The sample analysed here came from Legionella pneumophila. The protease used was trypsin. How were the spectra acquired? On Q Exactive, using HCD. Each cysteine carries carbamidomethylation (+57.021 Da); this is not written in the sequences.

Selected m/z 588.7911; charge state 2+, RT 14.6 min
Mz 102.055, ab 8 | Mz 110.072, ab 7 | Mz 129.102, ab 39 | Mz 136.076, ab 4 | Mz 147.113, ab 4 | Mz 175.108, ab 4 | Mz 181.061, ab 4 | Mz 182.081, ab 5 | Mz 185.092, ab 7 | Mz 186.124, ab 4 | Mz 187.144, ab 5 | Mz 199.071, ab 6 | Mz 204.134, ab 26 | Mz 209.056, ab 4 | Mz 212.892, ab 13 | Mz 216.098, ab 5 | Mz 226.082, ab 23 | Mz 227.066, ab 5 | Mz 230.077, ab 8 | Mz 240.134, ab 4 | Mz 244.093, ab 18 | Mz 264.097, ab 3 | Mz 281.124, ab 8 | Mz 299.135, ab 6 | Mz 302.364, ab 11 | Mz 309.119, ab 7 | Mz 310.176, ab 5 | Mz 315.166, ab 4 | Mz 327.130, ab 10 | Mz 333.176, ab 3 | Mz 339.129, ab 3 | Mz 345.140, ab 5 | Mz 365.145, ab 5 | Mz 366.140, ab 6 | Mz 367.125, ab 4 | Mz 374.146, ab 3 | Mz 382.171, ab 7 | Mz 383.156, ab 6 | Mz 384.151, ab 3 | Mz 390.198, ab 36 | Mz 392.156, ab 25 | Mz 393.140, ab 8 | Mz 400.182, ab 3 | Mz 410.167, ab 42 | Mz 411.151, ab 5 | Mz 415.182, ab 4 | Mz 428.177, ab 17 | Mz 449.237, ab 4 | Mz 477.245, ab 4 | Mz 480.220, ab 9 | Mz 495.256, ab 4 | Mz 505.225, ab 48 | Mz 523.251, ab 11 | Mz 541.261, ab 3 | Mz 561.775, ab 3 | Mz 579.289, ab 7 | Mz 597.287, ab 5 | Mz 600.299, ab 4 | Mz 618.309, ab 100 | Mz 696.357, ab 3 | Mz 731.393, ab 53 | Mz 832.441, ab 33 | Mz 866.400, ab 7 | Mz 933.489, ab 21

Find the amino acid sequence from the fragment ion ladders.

The precursor has m/z 588.7911 and charge 2+, which gives a neutral mass of 1175.568 Da.

y series, read from the C-terminus, starting from water plus a proton (19.018):
y1 147.113: +128.095 = K
y2 204.134: +57.021 = G
y3 333.176: +129.042 = E
y4 390.198: +57.022 = G
y5 505.225: +115.027 = D
y6 618.309: +113.084 = L/I
y7 731.393: +113.084 = L/I
y8 832.441: +101.048 = T
y9 933.489: +101.048 = T
Remainder from the last y ion to MH+: 243.09 = possibly D + Q, or E + N, or G + W (order not shown)

b ladder as read from the N-terminus, with a proton (1.007) as the base:
b2 244.093: +243.086 = possibly D + Q, or E + N, or G + W (order not shown)
b3 345.140: +101.047 = T

Together the steps give <gap 243.086>TTLLDGEGK, with each open stretch written as its mass. L = Leu or Ile.

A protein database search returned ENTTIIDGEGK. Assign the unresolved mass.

243.086: EN, 243.086 by calculation
Its calculated mass is 1175.567 Da, and the precursor gives 1175.568.

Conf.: 0.99
Interpreted peaks:
| m/z | ion |
|---|---|
| 147.11 | y1 |
| 204.13 | y2 |
| 333.18 | y3 |
| 390.20 | y4 |
| 505.23 | y5 |
| 618.31 | y6 |
| 731.39 | y7 |
| 832.44 | y8 |
| 933.49 | y9 |
| 244.09 | b2 |
| 345.14 | b3 |
| 129.10 | y1-H2O |
| 186.12 | y2-H2O |
| 315.17 | y3-H2O |
| 600.30 | y6-H2O |
| 226.08 | b2-H2O |
| 227.07 | b2-NH3 |
| 327.13 | b3-H2O |
| 428.18 | b4-H2O |
| 541.26 | b5-H2O |
| 102.06 | a1 |
| 216.10 | a2 |
| 415.18 | int IDGE |